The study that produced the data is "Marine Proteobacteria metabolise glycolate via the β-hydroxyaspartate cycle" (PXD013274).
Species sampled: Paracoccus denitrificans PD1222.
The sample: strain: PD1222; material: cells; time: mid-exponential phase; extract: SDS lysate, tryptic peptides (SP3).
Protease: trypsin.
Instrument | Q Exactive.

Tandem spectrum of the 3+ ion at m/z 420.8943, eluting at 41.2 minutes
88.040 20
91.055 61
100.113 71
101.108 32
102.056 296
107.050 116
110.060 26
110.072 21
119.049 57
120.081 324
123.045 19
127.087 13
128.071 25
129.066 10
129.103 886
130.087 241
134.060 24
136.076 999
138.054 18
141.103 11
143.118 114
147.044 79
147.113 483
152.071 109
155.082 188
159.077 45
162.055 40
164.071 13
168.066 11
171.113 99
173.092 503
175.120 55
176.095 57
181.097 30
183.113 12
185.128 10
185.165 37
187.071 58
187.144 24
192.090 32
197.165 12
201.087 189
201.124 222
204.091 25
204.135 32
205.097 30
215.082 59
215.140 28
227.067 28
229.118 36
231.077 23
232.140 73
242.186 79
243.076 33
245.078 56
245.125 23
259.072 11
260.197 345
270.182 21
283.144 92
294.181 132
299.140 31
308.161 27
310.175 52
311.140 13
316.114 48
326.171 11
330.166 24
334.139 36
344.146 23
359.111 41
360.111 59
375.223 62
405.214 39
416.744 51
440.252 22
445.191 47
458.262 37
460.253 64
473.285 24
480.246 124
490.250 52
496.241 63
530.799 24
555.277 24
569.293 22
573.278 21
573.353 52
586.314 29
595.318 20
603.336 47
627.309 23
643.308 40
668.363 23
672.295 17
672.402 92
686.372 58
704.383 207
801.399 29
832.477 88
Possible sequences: {"AEDIKTLDDLK": "almost certain"}
Molecular formula: C54H93N13O21
Precursor error: +0.1 ppm
Matched intensity: 46%
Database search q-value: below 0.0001
Protein: Small ribosomal subunit protein uS9 (rpsI, A1B6B0)
Residues: 2-12
Protein's organism: Paracoccus denitrificans
Residues whose order the peaks leave open: none
Labelled peaks: {"y1": 147.113, "y2": 260.197, "y3": 375.223, "y4": 490.250, "y5": 603.336, "y6": 704.383, "y7": 832.477, "y7++": 416.744, "y8++": 473.285, "y9++": 530.799, "y10++": 595.318, "b2": 201.087, "b3": 316.114, "y1-H2O": 129.103, "y1-NH3": 130.087, "y2-H2O": 242.186, "y5-NH3": 586.314, "y6-H2O": 686.372, "a2": 173.092, "TLD internal": 330.166, "LDD internal": 344.146, "TLDD internal": 445.191, "DIKT internal": 458.262, "imm. D": 88.040, "imm. K": 101.108, "imm. E": 102.056}